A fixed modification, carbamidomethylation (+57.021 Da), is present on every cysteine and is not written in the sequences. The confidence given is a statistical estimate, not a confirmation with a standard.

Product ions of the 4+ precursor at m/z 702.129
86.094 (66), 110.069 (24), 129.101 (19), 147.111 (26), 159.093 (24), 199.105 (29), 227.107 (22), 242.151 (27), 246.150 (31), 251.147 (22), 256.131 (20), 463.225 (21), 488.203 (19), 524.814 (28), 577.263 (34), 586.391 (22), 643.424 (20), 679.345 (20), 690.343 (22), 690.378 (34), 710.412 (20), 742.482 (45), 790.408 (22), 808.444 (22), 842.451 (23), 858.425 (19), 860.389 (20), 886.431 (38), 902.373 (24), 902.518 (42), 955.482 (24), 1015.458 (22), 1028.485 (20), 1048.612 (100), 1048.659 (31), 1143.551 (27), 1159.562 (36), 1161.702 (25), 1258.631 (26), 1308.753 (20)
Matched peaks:
| m/z | ion |
|---|---|
| 86.094 | L/I immonium |
| 110.069 | H immonium |
| 129.101 | y1-H2O |
| 147.111 | y1 |
| 463.225 | internal LPDH |
| 524.814 | y9++ |
| 586.391 | y5 |
| 710.412 | y12-NH3++ |
| 1015.458 | b9 |
| 1048.612 | y9 |
| 1161.702 | y10 |
| 1308.753 | y11 |
Call: LPEDSTKEDIQIQFLPDHINIVLK
Probability correct: 90%
Mods: none
Chemical formula: C127H205N31O40
Monoisotopic mass: 2804.4960 Da
From protein: NudC domain-containing protein 1 (NUDCD1, Q96RS6)
Protein positions: 293-316
Organism: Homo sapiens
Order not fixed by the main ion series: L1-D9, I10-Q13, P16-I19, N20-L23

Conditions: The biological source of the sample is Homo sapiens. Recorded for this sample: material: induced pluripotent stem cells; strain: 32R1-P32. Digestion: trypsin. These spectra were measured on TripleTOF 5600.